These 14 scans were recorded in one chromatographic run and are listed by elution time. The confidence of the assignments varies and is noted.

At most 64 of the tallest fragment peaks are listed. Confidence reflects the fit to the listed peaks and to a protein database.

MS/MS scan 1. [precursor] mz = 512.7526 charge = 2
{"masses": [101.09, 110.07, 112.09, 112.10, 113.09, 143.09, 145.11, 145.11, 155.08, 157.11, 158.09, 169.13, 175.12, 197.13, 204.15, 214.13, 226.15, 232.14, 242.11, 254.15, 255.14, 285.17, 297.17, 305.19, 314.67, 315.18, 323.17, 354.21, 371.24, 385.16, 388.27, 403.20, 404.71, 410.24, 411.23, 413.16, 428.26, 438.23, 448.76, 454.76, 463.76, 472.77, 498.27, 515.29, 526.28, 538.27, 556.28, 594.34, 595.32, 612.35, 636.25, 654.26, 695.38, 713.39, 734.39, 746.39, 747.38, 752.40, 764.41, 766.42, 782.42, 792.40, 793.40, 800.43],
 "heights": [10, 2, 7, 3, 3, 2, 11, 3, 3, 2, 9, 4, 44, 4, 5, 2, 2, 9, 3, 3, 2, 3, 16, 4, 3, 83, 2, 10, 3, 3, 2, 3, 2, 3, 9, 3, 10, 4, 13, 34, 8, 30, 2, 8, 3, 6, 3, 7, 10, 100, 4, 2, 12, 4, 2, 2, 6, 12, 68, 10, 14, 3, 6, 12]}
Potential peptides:
1. [+144.1021]-ST[+79.9663]PSGPVR (prob. 90%)
2. [+144.1021]-S[+79.9663]TPSGPVR (prob. 10%)
Localization is not certain.
Chemical formula: C37[13C]3H70N12[15N]O16P
Labelled peaks, assuming the first:
112.09 → R-17 immonium
145.11 → intact tag
155.08 → int. GP
157.11 → y1-18
158.09 → y1-17
169.13 → int. PV-28
175.12 → y1
197.13 → int. PV
204.15 → a1
232.14 → b1
242.11 → int. PSG
254.15 → int. GPV
315.18 → b2-98
354.21 → y3-17
371.24 → y3
385.16 → a2
411.23 → y4-17
413.16 → b2
428.26 → y4
438.23 → int. PSGPV
463.76 → precursor-98^2+
498.27 → y5-17
515.29 → y5
556.28 → b5-98
594.34 → y6-18
595.32 → y6-17
612.35 → y6
636.25 → b5-18
654.26 → b5
695.38 → y7-98
752.40 → b7-98

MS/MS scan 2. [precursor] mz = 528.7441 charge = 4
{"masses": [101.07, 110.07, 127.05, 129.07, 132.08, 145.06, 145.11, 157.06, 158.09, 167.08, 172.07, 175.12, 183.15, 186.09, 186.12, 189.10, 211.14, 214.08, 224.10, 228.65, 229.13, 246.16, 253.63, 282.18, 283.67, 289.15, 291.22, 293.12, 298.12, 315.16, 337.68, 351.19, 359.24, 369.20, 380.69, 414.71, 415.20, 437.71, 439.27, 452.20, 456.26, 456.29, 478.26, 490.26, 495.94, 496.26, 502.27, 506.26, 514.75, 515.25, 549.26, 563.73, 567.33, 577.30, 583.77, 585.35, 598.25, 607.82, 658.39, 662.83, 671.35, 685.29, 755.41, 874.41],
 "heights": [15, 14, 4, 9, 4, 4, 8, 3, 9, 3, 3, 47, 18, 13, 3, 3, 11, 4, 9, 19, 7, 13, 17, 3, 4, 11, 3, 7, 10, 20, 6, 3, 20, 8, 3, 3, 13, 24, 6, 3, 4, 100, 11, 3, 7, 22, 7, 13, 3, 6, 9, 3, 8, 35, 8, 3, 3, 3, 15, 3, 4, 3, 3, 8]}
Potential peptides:
1. [+144.1021]-SHHAPMS[+79.9663]PGSSGGGGQPLAR (prob. 99%)
Chemical formula: C81[13C]3H135N29[15N]O30PS
From protein: AT-rich interactive domain-containing protein 1A (Arid1a, A2BH40)
Residues: 359-378
Labelled peaks:
101.07 → Q immonium
110.07 → H immonium
127.05 → int. GS-18
145.06 → int. GS
145.11 → intact tag
158.09 → y1-17
172.07 → int. GGG
175.12 → y1
183.15 → int. PL-28
186.09 → int. GQ
211.14 → int. PL
228.65 → y4^2+
229.13 → y2-17
246.16 → y2
253.63 → b3^2+
282.18 → int. PLA
289.15 → b4^2+
337.68 → b5^2+
351.19 → b2-18
359.24 → y3
369.20 → b2
437.71 → b7-98^2+
439.27 → y4-17
456.29 → y4
478.26 → a3
506.26 → b3
514.75 → b9-98^2+
563.73 → b9^2+
567.33 → y5-17
577.30 → b4
598.25 → b10-18^2+
755.41 → y8
874.41 → b7-98

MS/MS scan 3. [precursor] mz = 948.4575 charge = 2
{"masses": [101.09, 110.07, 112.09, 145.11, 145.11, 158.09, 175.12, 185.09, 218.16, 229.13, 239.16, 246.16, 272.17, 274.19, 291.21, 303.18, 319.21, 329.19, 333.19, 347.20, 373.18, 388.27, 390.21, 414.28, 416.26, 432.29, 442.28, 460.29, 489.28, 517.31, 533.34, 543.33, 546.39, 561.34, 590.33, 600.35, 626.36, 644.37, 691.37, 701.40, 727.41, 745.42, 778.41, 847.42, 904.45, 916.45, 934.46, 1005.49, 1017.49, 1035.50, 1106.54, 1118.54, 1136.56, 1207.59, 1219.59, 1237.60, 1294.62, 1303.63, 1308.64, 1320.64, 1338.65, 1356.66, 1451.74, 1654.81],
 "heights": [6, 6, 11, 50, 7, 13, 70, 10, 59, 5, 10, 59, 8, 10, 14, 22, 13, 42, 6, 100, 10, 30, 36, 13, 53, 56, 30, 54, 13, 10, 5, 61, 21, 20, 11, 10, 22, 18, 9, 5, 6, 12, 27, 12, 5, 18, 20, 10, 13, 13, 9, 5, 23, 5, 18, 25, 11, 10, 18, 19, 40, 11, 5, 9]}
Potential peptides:
1. [+144.1021]-TTITTTTSS[+79.9663]STTVGSAR (prob. 75%)
2. [+144.1021]-TTITTTTS[+79.9663]SSTTVGSAR (prob. 15%)
Localization is not certain.
From protein: Myeloid-associated differentiation marker (Myadm, O35682)
Residues: 8-24
Labelled peaks, assuming the first:
112.09 → R-17 immonium
145.11 → intact tag
158.09 → y1-17
175.12 → y1
218.16 → a1
229.13 → y2-17
246.16 → b1
319.21 → a2
329.19 → b2-18
333.19 → y3
347.20 → b2
373.18 → y4-17
390.21 → y4
432.29 → a3
442.28 → b3-18
460.29 → b3
489.28 → y5
533.34 → a4
543.33 → b4-18
561.34 → b4
590.33 → y6
644.37 → b5-18
691.37 → y7
745.42 → b6-18
778.41 → y8
847.42 → y9-98
934.46 → y10-98
1035.50 → y11-98
1136.56 → y12-98
1237.60 → y13-98
1338.65 → y14-98
1451.74 → y15-98

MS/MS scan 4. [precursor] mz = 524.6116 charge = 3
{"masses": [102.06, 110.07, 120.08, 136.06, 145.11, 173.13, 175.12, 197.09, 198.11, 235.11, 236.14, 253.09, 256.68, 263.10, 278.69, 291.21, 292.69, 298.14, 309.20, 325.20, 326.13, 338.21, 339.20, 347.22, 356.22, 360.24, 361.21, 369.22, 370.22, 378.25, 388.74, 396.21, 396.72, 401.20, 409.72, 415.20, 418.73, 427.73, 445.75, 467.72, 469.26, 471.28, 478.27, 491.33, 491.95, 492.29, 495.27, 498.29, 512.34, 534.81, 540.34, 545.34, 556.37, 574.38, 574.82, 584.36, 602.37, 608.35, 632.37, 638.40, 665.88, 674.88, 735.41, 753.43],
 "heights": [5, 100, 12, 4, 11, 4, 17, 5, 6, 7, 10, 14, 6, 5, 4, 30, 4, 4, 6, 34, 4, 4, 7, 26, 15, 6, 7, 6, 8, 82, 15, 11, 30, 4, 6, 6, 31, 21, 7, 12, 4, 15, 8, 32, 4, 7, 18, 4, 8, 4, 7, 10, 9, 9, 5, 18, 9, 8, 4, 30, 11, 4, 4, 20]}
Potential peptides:
1. [+144.1021]-RTS[+79.9663]IHDFLSK[+144.1021] (prob. 60%)
2. [+144.1021]-RT[+79.9663]SIHDFLSK[+144.1021] (prob. 35%)
Localization is not certain.
Labelled peaks, assuming the first:
110.07 → H immonium
120.08 → F immonium
145.11 → intact tag
235.11 → int. DF-28
236.14 → b3-98^2+
253.09 → int. HD
263.10 → int. DF
291.21 → y1
292.69 → b4-98^2+
360.24 → y2-18
378.25 → y2
418.73 → b6-98^2+
445.75 → y6^2+
467.72 → b6^2+
471.28 → b3-98
491.33 → y3
491.95 → precursor-98^3+
492.29 → precursor-98^3+ isotope
584.36 → b4-98
638.40 → y4
735.41 → y5-18
753.43 → y5

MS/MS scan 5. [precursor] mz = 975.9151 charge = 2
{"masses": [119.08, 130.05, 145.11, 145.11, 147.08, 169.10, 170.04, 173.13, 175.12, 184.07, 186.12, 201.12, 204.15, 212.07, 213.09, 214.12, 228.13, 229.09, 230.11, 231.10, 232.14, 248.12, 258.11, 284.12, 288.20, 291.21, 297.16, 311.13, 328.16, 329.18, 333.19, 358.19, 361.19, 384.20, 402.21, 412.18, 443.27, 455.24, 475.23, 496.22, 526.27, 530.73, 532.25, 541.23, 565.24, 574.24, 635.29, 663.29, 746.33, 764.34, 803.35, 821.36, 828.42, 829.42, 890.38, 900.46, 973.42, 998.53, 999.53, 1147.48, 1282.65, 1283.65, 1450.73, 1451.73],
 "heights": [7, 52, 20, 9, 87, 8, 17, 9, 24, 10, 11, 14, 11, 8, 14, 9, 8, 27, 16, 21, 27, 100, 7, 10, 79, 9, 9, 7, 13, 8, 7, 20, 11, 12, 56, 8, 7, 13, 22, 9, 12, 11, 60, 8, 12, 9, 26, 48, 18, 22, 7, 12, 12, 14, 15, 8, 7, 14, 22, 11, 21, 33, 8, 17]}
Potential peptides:
1. [+144.1021]-SENGMTGS[+79.9663]TSSLNNVTQ (prob. 75%)
2. [+144.1021]-SENGMTGST[+79.9663]SSLNNVTQ (prob. 10%)
3. [+144.1021]-SENGMTGSTS[+79.9663]SLNNVTQ (prob. 5%)
4. [+144.1021]-SENGMTGSTSS[+79.9663]LNNVTQ (prob. 5%)
Localization is not certain.
From protein: FSD1-like protein (Fsd1l, Q8BYN5)
Residues: 491-507
Labelled peaks, assuming the first:
130.05 → y1-17
145.11 → intact tag
147.08 → y1
173.13 → int. SL-28
186.12 → int. NV-28
201.12 → int. SL
204.15 → a1
214.12 → int. NV
228.13 → int. LN
229.09 → int. NN
230.11 → y2-18
231.10 → y2-17
232.14 → b1
248.12 → y2
328.16 → int. NNV
329.18 → y3-18
333.19 → a2
361.19 → b2
475.23 → b3
532.25 → b4
635.29 → a5
663.29 → b5
746.33 → b6-18
764.34 → b6
803.35 → b7-18
821.36 → b7
890.38 → b8-98

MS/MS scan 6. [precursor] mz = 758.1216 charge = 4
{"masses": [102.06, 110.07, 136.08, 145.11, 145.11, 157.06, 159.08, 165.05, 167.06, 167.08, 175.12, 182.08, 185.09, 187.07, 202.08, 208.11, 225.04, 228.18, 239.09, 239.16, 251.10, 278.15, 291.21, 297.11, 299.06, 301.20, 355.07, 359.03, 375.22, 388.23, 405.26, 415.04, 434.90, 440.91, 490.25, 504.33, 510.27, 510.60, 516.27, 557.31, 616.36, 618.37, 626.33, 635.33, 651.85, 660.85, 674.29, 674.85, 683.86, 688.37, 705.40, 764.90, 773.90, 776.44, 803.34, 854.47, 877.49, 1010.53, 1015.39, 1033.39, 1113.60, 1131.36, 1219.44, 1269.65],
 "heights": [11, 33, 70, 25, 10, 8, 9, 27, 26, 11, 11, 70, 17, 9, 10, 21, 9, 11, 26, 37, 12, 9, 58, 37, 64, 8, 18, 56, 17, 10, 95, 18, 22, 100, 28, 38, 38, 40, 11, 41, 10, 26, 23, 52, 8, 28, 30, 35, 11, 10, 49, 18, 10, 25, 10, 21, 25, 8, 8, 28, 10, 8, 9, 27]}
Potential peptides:
1. [+144.1021]-DSRLPVSVDSS[+79.9663]PPTAGSSSTTASNVNK[+144.1021] (prob. 70%)
2. [+144.1021]-DSRLPVSVDS[+79.9663]SPPTAGSSSTTASNVNK[+144.1021] (prob. 20%)
Localization is not certain.
Labelled peaks, assuming the first:
145.11 → intact tag
291.21 → y1
388.23 → y2-17
405.26 → y2
504.33 → y3
557.31 → b9^2+
616.36 → b4
618.37 → y4
635.33 → b11-98^2+
683.86 → b12-98^2+
688.37 → y5-17
705.40 → y5
776.44 → y6
877.49 → y7
1113.60 → b9
1269.65 → b11-98

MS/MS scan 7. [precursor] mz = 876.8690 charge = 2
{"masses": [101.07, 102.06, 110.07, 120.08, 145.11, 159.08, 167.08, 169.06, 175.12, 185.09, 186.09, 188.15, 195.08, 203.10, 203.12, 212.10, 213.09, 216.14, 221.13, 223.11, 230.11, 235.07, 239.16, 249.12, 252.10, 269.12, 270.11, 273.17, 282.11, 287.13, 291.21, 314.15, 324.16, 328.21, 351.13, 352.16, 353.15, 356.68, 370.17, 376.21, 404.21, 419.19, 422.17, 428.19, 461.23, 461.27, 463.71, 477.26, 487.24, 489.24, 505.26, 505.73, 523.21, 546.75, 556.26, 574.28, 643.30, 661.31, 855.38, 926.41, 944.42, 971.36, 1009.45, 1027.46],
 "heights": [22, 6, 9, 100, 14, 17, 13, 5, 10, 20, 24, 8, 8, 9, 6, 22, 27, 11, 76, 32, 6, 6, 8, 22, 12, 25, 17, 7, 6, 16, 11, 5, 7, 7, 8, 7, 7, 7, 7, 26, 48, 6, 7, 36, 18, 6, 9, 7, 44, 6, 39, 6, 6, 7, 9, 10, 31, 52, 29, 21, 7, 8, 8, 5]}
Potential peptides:
1. [+144.1021]-AGMTSS[+79.9663]PDATTGQTFG (prob. 80%)
2. [+144.1021]-AGMTS[+79.9663]SPDATTGQTFG (prob. 15%)
Localization is not certain.
Labelled peaks, assuming the first:
101.07 → Q immonium
120.08 → F immonium
145.11 → intact tag
188.15 → a1
216.14 → b1
223.11 → y2
269.12 → int. TGQ-18
273.17 → b2
287.13 → int. TGQ
324.16 → y3
376.21 → a3
404.21 → b3
477.26 → a4
487.24 → b4-18
505.26 → b4
574.28 → b5-18
661.31 → b6-98
944.42 → b9-98
971.36 → b8

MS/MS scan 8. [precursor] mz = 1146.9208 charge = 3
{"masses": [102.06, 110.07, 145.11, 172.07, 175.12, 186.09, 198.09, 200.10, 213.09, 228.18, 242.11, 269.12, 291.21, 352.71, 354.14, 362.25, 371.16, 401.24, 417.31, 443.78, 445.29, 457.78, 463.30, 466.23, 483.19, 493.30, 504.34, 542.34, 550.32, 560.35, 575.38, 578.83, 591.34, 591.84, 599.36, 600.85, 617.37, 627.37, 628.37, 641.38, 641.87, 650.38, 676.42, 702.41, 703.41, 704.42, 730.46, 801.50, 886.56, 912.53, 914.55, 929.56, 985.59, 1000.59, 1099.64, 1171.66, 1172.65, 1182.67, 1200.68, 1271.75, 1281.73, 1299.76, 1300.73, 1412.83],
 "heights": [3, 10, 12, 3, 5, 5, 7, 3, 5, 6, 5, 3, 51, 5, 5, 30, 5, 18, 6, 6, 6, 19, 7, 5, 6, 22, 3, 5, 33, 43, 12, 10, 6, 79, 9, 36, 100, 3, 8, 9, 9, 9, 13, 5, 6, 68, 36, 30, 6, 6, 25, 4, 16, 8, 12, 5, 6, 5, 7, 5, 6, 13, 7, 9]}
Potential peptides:
1. [+144.1021]-K[+144.1021]SAEPLANTVLAS[+79.9663]ETEEEGNAQALGPTAK[+144.1021] (prob. 55%)
2. [+144.1021]-K[+144.1021]SAEPLANTVLASET[+79.9663]EEEGNAQALGPTAK[+144.1021] (prob. 40%)
Localization is not certain.
From protein: Treacle protein (Tcof1, O08784)
Residues: 157-185
Labelled peaks, assuming the first:
102.06 → E immonium
145.11 → intact tag
172.07 → int. GN
186.09 → int. AN
200.10 → int. AQ
291.21 → y1
352.71 → b4^2+
362.25 → y2
401.24 → b5^2+
417.31 → b1
445.29 → y3-18
457.78 → b6^2+
463.30 → y3
493.30 → b7^2+
504.34 → b2
542.34 → y4-18
550.32 → b8^2+
560.35 → y4
575.38 → b3
591.84 → b9-18^2+
599.36 → y5-18
600.85 → b9^2+
617.37 → y5
641.38 → b10-18^2+
641.87 → b10-18^2+ isotope
650.38 → b10^2+
676.42 → a4
704.42 → b4
730.46 → y6
801.50 → y7
886.56 → a6
912.53 → y8-17
914.55 → b6
929.56 → y8
985.59 → b7
1000.59 → y9
1099.64 → b8
1171.66 → y11
1172.65 → y11 isotope
1182.67 → b9-18
1200.68 → b9
1271.75 → a10
1281.73 → b10-18
1299.76 → b10
1412.83 → b11

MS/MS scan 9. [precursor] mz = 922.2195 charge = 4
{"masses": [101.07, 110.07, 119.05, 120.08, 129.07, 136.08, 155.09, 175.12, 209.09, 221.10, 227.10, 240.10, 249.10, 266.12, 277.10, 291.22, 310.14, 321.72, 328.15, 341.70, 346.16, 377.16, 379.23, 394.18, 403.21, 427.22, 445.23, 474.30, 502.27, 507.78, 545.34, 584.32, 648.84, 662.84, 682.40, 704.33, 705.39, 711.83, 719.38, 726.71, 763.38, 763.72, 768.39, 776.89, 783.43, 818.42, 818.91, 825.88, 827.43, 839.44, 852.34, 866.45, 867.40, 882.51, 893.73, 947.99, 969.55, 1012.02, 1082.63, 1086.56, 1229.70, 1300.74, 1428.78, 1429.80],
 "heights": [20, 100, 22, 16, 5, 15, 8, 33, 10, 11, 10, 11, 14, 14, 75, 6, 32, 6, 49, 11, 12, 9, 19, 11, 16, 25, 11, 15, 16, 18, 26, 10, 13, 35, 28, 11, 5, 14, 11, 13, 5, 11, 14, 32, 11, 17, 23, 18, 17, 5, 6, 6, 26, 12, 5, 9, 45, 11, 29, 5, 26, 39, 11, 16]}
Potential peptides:
1. [+144.1021]-K[+144.1021]RS[+79.9663]DSSTYELDTIQQHQAFLSSLHASVLR (prob. 95%)
Chemical formula: C151[13C]6H254N45[15N]2O53P
From protein: Membrane-associated phosphatidylinositol transfer protein 2 (Pitpnm2, Q6ZPQ6)
Residues: 650-678
Labelled peaks:
101.07 → Q immonium
110.07 → H immonium
120.08 → F immonium
136.08 → Y immonium
175.12 → y1
266.12 → int. QH
321.72 → b3-98^2+
341.70 → y6^2+
379.23 → b4-98^2+
394.18 → int. QQH
474.30 → y4
545.34 → y5
662.84 → b9-98^2+
682.40 → y6
711.83 → b9^2+
719.38 → b10-98^2+
776.89 → b11-98^2+
783.43 → y14^2+
825.88 → b11^2+
827.43 → b12-98^2+
867.40 → b12-18^2+
882.51 → y8
947.99 → b14-98^2+
969.55 → y9
1012.02 → b15-98^2+
1082.63 → y10
1229.70 → y11
1300.74 → y12

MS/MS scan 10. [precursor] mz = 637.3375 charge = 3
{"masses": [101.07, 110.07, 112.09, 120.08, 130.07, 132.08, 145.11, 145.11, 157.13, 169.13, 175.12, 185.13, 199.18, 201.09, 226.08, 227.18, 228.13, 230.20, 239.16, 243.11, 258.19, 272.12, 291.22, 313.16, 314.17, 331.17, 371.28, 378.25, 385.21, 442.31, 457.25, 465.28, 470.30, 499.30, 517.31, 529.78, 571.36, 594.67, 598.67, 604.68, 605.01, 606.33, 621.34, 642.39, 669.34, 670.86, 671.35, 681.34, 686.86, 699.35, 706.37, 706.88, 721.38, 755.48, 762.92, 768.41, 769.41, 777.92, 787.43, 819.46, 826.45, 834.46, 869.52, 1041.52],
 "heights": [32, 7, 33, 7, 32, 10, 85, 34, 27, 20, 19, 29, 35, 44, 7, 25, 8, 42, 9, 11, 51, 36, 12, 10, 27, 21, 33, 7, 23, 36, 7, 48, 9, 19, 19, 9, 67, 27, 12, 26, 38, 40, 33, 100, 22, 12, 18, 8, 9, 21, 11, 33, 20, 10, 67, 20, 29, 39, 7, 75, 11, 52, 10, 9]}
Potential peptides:
1. [+144.1021]-LLAEALNQVTQRSS[+79.9663]R (prob. 70%)
2. [+144.1021]-LLAEALNQVTQRS[+79.9663]SR (prob. 25%)
Localization is not certain.
From protein: Protein kinase C delta type (Prkcd, P28867)
Residues: 286-300
Labelled peaks, assuming the first:
101.07 → Q immonium
112.09 → R-17 immonium
145.11 → intact tag
175.12 → y1
230.20 → a1
258.19 → b1
272.12 → int. AEA
314.17 → int. LAE
331.17 → y3-98
371.28 → b2
385.21 → int. LAEA
442.31 → b3
571.36 → b4
604.68 → precursor-98^3+
605.01 → precursor-98^3+ isotope
621.34 → y11-98^2+
642.39 → b5
721.38 → y13-98^2+
755.48 → b6
777.92 → y14-98^2+
819.46 → b14-98^2+
869.52 → b7

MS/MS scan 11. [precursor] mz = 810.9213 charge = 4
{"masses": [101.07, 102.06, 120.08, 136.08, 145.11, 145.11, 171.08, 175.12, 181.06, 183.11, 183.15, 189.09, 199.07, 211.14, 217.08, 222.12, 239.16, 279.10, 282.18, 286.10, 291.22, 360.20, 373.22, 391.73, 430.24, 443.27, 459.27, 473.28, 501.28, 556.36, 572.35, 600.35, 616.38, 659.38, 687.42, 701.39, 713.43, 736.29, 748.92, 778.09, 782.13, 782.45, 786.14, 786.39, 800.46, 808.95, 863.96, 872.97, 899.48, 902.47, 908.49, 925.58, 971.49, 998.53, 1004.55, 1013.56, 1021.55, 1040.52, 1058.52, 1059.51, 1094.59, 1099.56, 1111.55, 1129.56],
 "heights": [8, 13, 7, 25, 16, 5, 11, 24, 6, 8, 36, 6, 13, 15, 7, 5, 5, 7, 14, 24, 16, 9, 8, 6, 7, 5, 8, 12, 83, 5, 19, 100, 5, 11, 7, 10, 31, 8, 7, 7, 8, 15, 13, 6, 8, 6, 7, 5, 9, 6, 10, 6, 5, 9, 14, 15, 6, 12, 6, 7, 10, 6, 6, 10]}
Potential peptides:
1. [+144.1021]-IDGAVISESTPIAETIK[+144.1021]ASS[+79.9663]NESLVANR (prob. 85%)
2. [+144.1021]-IDGAVISESTPIAETIK[+144.1021]AS[+79.9663]SNESLVANR (prob. 10%)
Localization is not certain.
Chemical formula: C129[13C]6H231N36[15N]2O51P
From protein: Lamina-associated polypeptide 2, isoforms beta/delta/epsilon/gamma (Tmpo, Q61029)
Residues: 269-296
Labelled peaks, assuming the first:
102.06 → E immonium
145.11 → intact tag
171.08 → int. ST-18
175.12 → y1
183.15 → int. PI-28
189.09 → int. ST
199.07 → int. SE-18
211.14 → int. PI
217.08 → int. SE
282.18 → int. PIA
360.20 → y3
373.22 → b2
430.24 → b3
459.27 → y4
473.28 → a4
501.28 → b4
572.35 → y5
600.35 → b5
616.38 → int. ETIK[+144.1021]
659.38 → y6
701.39 → y12-98^2+
713.43 → b6
782.45 → b7-18
800.46 → b7
872.97 → y15-98^2+
902.47 → y8
908.49 → y16-98^2+
971.49 → y9-98
998.53 → b9-18
1013.56 → y18-98^2+
1058.52 → y10-98
1129.56 → y11-98

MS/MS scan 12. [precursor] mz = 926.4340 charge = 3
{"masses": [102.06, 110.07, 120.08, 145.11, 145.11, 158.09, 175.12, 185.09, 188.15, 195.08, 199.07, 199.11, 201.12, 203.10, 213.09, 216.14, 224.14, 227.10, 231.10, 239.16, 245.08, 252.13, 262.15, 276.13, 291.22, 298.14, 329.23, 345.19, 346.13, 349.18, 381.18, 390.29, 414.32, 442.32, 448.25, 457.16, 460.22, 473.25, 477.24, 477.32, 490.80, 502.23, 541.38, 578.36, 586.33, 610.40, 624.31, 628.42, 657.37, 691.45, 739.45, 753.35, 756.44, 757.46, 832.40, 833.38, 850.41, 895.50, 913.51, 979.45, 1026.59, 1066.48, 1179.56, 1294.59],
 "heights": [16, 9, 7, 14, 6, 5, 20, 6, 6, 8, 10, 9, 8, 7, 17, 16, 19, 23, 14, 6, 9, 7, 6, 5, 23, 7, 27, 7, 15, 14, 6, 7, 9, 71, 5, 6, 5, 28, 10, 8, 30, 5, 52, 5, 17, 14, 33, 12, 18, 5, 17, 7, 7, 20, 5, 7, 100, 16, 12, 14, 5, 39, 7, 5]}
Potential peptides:
1. [+144.1021]-AILVSES[+79.9663]SIETEDLSEPEFQSSR (prob. 55%)
2. [+144.1021]-AILVSESS[+79.9663]IETEDLSEPEFQSSR (prob. 40%)
3. [+144.1021]-AILVSESSIET[+79.9663]EDLSEPEFQSSR (prob. 5%)
Localization is not certain.
From protein: KICSTOR complex protein SZT2 (Szt2, A2A9C3)
Residues: 1381-1403
Labelled peaks, assuming the first:
102.06 → E immonium
120.08 → F immonium
145.11 → intact tag
158.09 → y1-17
175.12 → y1
188.15 → a1
199.11 → int. EP-28
201.12 → int. SI
203.10 → int. ET-28
213.09 → int. ET-18
216.14 → b1
227.10 → int. EP
231.10 → int. ET
245.08 → int. ED
262.15 → y2
276.13 → int. FQ
329.23 → b2
346.13 → int. TED
349.18 → y3
414.32 → a3
442.32 → b3
460.22 → y4-17
477.24 → y4
502.23 → int. PEFQ
541.38 → b4
610.40 → b5-18
624.31 → y5
628.42 → b5
739.45 → b6-18
753.35 → y6
757.46 → b6
832.40 → y7-18
833.38 → y7-17
850.41 → y7
913.51 → b8-98
979.45 → y8
1026.59 → b9-98
1066.48 → y9
1179.56 → y10
1294.59 → y11

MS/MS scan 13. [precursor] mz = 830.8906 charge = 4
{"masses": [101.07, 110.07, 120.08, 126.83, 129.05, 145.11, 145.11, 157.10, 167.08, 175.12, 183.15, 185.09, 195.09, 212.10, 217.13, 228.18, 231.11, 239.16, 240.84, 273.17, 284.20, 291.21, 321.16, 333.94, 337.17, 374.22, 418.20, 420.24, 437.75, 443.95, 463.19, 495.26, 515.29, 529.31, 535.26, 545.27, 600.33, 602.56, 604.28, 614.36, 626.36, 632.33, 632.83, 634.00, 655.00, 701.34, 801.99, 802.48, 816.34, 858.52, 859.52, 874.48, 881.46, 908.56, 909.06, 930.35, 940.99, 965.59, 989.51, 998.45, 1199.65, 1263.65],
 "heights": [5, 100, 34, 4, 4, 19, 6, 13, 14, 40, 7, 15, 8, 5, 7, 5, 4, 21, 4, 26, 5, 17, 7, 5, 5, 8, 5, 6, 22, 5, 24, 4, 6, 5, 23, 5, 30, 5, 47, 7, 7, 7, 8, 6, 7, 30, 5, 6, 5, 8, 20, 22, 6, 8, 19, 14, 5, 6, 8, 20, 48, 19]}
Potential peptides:
1. [+144.1021]-QFDS[+79.9663]PMPSPFHGGSFTLPLDTM[+15.9949]K[+144.1021]NER (prob. 90%)
Chemical formula: C138[13C]6H219N36[15N]2O46PS2
From protein: Microtubule-associated protein 2 (Map2, P20357)
Residues: 306-331
Labelled peaks:
101.07 → Q immonium
110.07 → H immonium
120.08 → F immonium
145.11 → intact tag
157.10 → int. PS-28
167.08 → int. PS-18
175.12 → y1
185.09 → int. PS
195.09 → int. HG
273.17 → b1
418.20 → y3
420.24 → b2
535.26 → b3
600.33 → y9-64^2+
604.28 → b4-98
632.33 → y9^2+
632.83 → y9^2+ isotope
655.00 → y16^3+
701.34 → b5-98
874.48 → y6-64
930.35 → b6
989.51 → y7-64
1199.65 → y9-64
1263.65 → y9

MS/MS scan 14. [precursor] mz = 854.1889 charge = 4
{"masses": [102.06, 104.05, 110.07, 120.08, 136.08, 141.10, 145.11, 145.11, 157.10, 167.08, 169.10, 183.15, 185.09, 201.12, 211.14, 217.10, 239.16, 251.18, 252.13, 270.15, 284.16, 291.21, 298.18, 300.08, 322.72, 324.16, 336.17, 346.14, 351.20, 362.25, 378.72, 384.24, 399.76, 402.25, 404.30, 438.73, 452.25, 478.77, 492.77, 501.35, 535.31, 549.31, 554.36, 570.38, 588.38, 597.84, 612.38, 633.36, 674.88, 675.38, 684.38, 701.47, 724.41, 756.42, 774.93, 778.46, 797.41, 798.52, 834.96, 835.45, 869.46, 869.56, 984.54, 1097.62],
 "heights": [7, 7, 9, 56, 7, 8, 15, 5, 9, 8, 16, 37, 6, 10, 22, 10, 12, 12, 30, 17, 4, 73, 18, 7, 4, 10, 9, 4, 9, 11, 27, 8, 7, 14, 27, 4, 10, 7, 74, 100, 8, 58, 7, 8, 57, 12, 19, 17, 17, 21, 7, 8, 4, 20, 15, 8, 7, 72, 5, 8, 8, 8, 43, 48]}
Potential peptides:
1. [+144.1021]-HK[+144.1021]SDVEIPAT[+79.9663]VTAFSFEDDSAPLSPLK[+144.1021] (prob. 95%)
Chemical formula: C142[13C]9H238N34[15N]3O50P
From protein: Gamma-adducin (Add3, Q9QYB5)
Residues: 400-426
Labelled peaks:
102.06 → E immonium
110.07 → H immonium
120.08 → F immonium
141.10 → int. PA-28
145.11 → intact tag
157.10 → int. SP-28
167.08 → int. SP-18
169.10 → int. PA
183.15 → int. IP-28
185.09 → int. SP
201.12 → int. VT
211.14 → int. IP
251.18 → y3^2+
291.21 → y1
298.18 → int. PLS
378.72 → b4^2+
399.76 → y6^2+
404.30 → y2
492.77 → b6^2+
501.35 → y3
549.31 → b7^2+
554.36 → b2
570.38 → y4-18
588.38 → y4
597.84 → b8^2+
633.36 → b9^2+
674.88 → b10-98^2+
675.38 → b10-98^2+ isotope
701.47 → y5
724.41 → b11-98^2+
756.42 → b4
774.93 → b12-98^2+
798.52 → y6
869.56 → y7
984.54 → b6
1097.62 → b7

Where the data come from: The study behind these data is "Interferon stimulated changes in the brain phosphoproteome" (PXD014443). Sample origin: Mus musculus. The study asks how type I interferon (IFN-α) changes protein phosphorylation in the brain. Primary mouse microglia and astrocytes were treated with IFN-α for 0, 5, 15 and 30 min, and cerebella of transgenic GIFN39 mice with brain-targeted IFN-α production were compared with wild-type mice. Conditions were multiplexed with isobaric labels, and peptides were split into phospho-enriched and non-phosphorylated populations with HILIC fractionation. Conditions of this sample: material: primary astrocytes; extract: singly phosphorylated peptides; fraction: 2. Proteolysis was carried out with trypsin. The experiment used Q Exactive as its mass spectrometer.